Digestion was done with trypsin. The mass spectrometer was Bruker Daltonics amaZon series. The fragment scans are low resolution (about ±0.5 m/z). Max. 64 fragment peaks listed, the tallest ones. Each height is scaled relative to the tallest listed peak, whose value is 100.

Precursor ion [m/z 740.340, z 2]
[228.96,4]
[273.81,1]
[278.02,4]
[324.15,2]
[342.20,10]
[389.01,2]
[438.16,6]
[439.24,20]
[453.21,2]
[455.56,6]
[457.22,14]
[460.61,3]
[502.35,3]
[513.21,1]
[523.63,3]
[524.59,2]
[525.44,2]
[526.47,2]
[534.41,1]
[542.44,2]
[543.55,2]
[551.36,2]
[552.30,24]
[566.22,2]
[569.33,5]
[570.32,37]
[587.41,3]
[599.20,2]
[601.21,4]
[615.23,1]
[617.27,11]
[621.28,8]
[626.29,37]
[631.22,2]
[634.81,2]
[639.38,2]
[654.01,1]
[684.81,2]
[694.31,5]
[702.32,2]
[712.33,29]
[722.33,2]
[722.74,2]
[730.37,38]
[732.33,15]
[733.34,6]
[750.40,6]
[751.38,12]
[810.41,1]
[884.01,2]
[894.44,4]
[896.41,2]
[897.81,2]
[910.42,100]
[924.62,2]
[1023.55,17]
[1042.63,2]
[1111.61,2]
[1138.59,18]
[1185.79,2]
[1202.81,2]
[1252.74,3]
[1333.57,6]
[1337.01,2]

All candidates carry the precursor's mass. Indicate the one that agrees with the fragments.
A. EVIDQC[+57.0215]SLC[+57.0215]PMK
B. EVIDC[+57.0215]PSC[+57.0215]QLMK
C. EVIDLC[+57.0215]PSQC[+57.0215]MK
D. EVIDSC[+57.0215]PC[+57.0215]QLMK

The answer is EVIDLC[+57.0215]PSQC[+57.0215]MK, option C.

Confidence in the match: almost certain, 99%
Fragment assignments: y2+ 278.02; y3+ 438.16; y4+ 566.22; y6+ 750.40; y7+ 910.42; y8+ 1023.55; y9+ 1138.59; y10++ 626.29; b3+ 342.20; b4+ 457.22; b5+ 570.32; b6+ 730.37; b9+ 1042.63; y10-H2O++ 617.27; b3-H2O+ 324.15; b4-H2O+ 439.24; b5-H2O+ 552.30; b6-H2O+ 712.33; b8-H2O+ 896.41; a5+ 542.44; a6+ 702.32